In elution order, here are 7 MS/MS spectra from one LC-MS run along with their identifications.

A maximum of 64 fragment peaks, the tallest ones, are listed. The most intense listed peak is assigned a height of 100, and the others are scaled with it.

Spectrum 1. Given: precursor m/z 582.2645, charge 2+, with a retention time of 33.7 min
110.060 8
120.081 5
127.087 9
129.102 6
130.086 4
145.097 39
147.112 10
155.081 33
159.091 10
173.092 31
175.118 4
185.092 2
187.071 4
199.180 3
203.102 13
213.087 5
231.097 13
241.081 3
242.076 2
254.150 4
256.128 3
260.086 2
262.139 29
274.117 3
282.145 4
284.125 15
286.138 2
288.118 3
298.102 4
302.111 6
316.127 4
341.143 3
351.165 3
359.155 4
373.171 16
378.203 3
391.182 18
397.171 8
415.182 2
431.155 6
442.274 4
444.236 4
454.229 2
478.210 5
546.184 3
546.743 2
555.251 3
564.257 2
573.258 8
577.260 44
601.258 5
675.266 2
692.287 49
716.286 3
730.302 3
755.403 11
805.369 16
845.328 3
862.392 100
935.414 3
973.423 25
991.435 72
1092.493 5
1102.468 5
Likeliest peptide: ATEGLDWEDK [0.99]
Molecular formula: C50H74N12O20
Bonds covered: 9 of 9
Protein: Neurexophilin-2 (NXPH2, O95156)
Fragment assignments:
| m/z | ion |
|---|---|
| 129.102 | y1-H2O |
| 130.086 | y1-NH3 |
| 145.097 | a2 |
| 147.112 | y1 |
| 155.081 | b2-H2O |
| 159.091 | imm. W |
| 173.092 | b2 |
| 187.071 | internal EG |
| 203.102 | internal TE-CO |
| 213.087 | internal TE-H2O |
| 231.097 | internal TE |
| 262.139 | y2 |
| 274.117 | internal DW-CO |
| 284.125 | b3-H2O |
| 286.138 | internal GLD |
| 288.118 | internal TEG |
| 302.111 | internal DW |
| 316.127 | internal WE |
| 341.143 | b4-H2O |
| 359.155 | b4 |
| 373.171 | y3-H2O |
| 391.182 | y3 |
| 415.182 | internal EGLD |
| 431.155 | internal DWE |
| 454.229 | b5-H2O |
| 546.184 | internal DWED |
| 546.743 | y9++ |
| 573.258 | precursor-H2O++ |
| 577.260 | y4 |
| 675.266 | y5-NH3 |
| 692.287 | y5 |
| 805.369 | y6 |
| 862.392 | y7 |
| 973.423 | y8-H2O |
| 991.435 | y8 |

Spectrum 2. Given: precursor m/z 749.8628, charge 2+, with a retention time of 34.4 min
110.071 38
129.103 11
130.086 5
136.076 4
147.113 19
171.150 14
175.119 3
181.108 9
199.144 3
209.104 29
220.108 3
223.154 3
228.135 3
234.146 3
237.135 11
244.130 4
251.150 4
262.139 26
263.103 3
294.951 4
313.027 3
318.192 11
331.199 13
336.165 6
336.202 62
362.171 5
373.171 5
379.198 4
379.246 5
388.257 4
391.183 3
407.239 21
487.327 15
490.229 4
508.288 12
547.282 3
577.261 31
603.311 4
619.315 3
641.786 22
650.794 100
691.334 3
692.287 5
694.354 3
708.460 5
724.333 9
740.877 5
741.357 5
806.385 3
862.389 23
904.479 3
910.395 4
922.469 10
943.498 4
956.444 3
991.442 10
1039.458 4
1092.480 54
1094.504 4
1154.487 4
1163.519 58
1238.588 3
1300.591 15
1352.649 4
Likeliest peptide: VVHATEGLDWEDK [0.99]
Molecular formula: C66H99N17O23
Bonds covered: 11 of 12
Protein: Neurexophilin-2 (NXPH2, O95156)
Fragment assignments:
| m/z | ion |
|---|---|
| 110.071 | imm. H |
| 129.103 | y1-H2O |
| 130.086 | y1-NH3 |
| 147.113 | y1 |
| 171.150 | a2 |
| 181.108 | internal HA-CO |
| 199.144 | b2 |
| 209.104 | internal HA |
| 237.135 | internal VH |
| 244.130 | y2-H2O |
| 262.139 | y2 |
| 318.192 | b3-H2O |
| 336.202 | b3 |
| 373.171 | y3-H2O |
| 379.246 | a4 |
| 391.183 | y3 |
| 407.239 | b4 |
| 508.288 | b5 |
| 577.261 | y4 |
| 619.315 | b6-H2O |
| 641.786 | y11-H2O++ |
| 650.794 | y11++ |
| 692.287 | y5 |
| 694.354 | b7 |
| 741.357 | precursor-NH3++ |
| 862.389 | y7 |
| 922.469 | b9 |
| 991.442 | y8 |
| 1092.480 | y9 |
| 1163.519 | y10 |
| 1300.591 | y11 |

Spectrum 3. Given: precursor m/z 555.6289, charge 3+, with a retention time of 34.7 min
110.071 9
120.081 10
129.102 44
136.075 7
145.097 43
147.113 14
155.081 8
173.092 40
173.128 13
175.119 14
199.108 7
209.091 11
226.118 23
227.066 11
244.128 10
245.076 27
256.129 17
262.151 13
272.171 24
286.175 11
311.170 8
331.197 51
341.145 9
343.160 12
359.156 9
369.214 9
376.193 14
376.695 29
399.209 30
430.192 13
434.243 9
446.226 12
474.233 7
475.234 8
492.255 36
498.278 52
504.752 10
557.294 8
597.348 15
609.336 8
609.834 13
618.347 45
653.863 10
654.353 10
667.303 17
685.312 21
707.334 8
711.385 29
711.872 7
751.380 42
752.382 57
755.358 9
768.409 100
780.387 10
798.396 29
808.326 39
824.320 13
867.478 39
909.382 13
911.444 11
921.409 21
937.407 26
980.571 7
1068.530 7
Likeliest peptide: DKDAPGTLVGNVVHSR [0.99]
Molecular formula: C70H117N23O24
Bonds covered: 12 of 15
Protein: Neurexophilin-2 (NXPH2, O95156)
Fragment assignments:
| m/z | ion |
|---|---|
| 110.071 | imm. H |
| 155.081 | internal PG |
| 175.119 | y1 |
| 226.118 | b2-H2O |
| 244.128 | b2 |
| 256.129 | internal PGT |
| 262.151 | y2 |
| 341.145 | b3-H2O |
| 343.160 | b7++ |
| 359.156 | b3 |
| 369.214 | internal PGTL |
| 376.193 | y7-NH3++ |
| 399.209 | y3 |
| 430.192 | b4 |
| 434.243 | y8++ |
| 498.278 | y4 |
| 597.348 | y5 |
| 609.336 | y12-H2O++ |
| 609.834 | y12-NH3++ |
| 618.347 | y12++ |
| 653.863 | y13++ |
| 667.303 | b7-H2O |
| 685.312 | b7 |
| 711.385 | y6 |
| 751.380 | y7-NH3 |
| 768.409 | y7 |
| 780.387 | b8-H2O |
| 798.396 | b8 |
| 867.478 | y8 |
| 1068.530 | b11 |

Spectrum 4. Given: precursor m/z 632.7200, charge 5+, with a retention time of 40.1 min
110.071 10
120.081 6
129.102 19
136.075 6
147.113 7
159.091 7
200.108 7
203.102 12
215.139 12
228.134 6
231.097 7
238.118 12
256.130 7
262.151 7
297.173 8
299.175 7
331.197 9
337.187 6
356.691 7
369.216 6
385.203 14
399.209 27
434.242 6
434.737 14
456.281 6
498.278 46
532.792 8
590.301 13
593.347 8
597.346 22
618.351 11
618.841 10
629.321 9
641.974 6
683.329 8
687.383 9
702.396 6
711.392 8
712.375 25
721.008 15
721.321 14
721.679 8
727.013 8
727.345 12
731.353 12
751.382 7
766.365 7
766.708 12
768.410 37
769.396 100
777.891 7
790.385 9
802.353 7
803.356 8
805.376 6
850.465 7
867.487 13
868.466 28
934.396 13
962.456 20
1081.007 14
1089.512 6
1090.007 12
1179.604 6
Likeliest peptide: KEVVHATEGLDWEDKDAPGTLVGN(deam)VVHSR [0.98]
Molecular formula: C137H215N39O47
Bonds covered: 14 of 28
Protein: Neurexophilin-2 (NXPH2, O95156)
Fragment assignments:
| m/z | ion |
|---|---|
| 110.071 | imm. H |
| 159.091 | imm. W |
| 200.108 | y3++ |
| 203.102 | internal TE-CO |
| 215.139 | internal TL |
| 231.097 | internal TE |
| 238.118 | internal PGT-H2O |
| 256.130 | internal PGT |
| 262.151 | y2 |
| 297.173 | b5++ |
| 299.175 | y5++ |
| 356.691 | y6++ |
| 385.203 | y7++ |
| 399.209 | y3 |
| 434.737 | y8++ |
| 456.281 | b4 |
| 498.278 | y4 |
| 532.792 | b10++ |
| 590.301 | b11++ |
| 593.347 | b5 |
| 597.346 | y5 |
| 618.841 | y12++ |
| 629.321 | precursor-NH3^5 |
| 641.974 | b17+++ |
| 712.375 | y6 |
| 727.013 | b20+++ |
| 727.345 | b20+++ isotope |
| 751.382 | y7-H2O |
| 769.396 | y7 |
| 805.376 | b14++ |
| 850.465 | y8-H2O |
| 868.466 | y8 |
| 962.456 | b17++ |
| 1081.007 | b20-H2O++ |
| 1090.007 | b20++ |
| 1179.604 | b11 |

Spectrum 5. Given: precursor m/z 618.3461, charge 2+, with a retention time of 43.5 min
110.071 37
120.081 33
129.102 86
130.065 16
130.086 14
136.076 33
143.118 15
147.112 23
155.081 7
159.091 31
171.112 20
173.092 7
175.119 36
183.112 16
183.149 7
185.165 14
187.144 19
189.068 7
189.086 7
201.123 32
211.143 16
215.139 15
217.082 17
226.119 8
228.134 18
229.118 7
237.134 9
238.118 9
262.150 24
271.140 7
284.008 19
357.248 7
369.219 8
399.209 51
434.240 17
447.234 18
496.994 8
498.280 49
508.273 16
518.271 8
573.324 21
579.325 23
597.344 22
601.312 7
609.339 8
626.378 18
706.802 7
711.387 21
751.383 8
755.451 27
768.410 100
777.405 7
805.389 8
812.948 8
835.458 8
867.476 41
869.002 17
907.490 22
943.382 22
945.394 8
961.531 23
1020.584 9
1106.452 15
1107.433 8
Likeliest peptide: PGTLVGNVVHSR [0.99]
Molecular formula: C53H90N18O16
Bonds covered: 9 of 11
Protein: Neurexophilin-2 (NXPH2, O95156)
Fragment assignments:
| m/z | ion |
|---|---|
| 110.071 | imm. H |
| 155.081 | b2 |
| 175.119 | y1 |
| 228.134 | a3 |
| 238.118 | b3-H2O |
| 262.150 | y2 |
| 271.140 | internal VGN |
| 399.209 | y3 |
| 434.240 | y8++ |
| 498.280 | y4 |
| 597.344 | y5 |
| 609.339 | precursor-H2O++ |
| 711.387 | y6 |
| 751.383 | y7-NH3 |
| 768.410 | y7 |
| 867.476 | y8 |

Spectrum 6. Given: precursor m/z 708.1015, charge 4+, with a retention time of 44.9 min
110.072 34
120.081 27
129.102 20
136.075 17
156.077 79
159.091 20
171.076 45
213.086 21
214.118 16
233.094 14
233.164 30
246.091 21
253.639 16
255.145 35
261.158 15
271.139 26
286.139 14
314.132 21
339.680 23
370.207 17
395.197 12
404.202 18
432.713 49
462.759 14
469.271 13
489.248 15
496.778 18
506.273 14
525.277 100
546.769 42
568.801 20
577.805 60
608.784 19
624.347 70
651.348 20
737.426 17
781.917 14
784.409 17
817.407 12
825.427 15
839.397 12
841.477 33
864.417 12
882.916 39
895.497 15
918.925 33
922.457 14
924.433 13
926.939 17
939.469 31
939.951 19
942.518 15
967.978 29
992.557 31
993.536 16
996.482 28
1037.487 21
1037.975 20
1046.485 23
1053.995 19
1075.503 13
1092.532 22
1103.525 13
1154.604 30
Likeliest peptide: (ac)-EVVHATEGLDWEDKDAPGTLVGNVVH [0.90]
Molecular formula: C124H189N33O43
Bonds covered: 7 of 25
Protein: Neurexophilin-2 (NXPH2, O95156)
Fragment assignments:
| m/z | ion |
|---|---|
| 110.072 | imm. H |
| 156.077 | y1 |
| 159.091 | imm. W |
| 255.145 | y2 |
| 271.139 | internal VGN |
| 286.139 | internal GLD |
| 370.207 | internal VGNV |
| 489.248 | b4-H2O |
| 496.778 | y10++ |
| 525.277 | y5 |
| 624.347 | y6 |
| 737.426 | y7 |
| 895.497 | y9 |
| 992.557 | y10 |
| 1037.975 | b19-H2O++ |
| 1075.503 | b10-H2O |
| 1103.525 | b20++ |

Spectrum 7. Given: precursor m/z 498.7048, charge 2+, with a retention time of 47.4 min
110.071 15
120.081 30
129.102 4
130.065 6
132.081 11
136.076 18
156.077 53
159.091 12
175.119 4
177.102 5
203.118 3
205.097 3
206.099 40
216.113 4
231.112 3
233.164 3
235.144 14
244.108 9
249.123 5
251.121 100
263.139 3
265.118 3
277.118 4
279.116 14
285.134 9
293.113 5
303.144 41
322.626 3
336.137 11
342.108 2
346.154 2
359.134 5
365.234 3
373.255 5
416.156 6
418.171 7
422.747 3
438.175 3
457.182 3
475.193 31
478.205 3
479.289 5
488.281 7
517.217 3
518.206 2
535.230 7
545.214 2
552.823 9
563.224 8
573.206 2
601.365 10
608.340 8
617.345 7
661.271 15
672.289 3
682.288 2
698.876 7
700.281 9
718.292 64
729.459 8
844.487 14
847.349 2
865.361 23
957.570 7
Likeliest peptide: MFGWGDFH [0.99]
Molecular formula: C48H57N11O11S
Bonds covered: 7 of 7
Fragment assignments:
| m/z | ion |
|---|---|
| 110.071 | imm. H |
| 120.081 | imm. F |
| 156.077 | y1 |
| 159.091 | imm. W |
| 177.102 | internal FG-CO |
| 205.097 | internal FG |
| 216.113 | internal GW-CO |
| 244.108 | internal GW |
| 251.121 | a2 |
| 279.116 | b2 |
| 285.134 | y2-H2O |
| 303.144 | y2 |
| 336.137 | b3 |
| 359.134 | internal WGD |
| 416.156 | internal GWGD |
| 418.171 | y3 |
| 457.182 | y4-H2O |
| 475.193 | y4 |
| 661.271 | y5 |
| 700.281 | y6-H2O |
| 718.292 | y6 |
| 847.349 | y7-H2O |
| 865.361 | y7 |

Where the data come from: Sample: Homo sapiens. The method of fragmentation was HCD.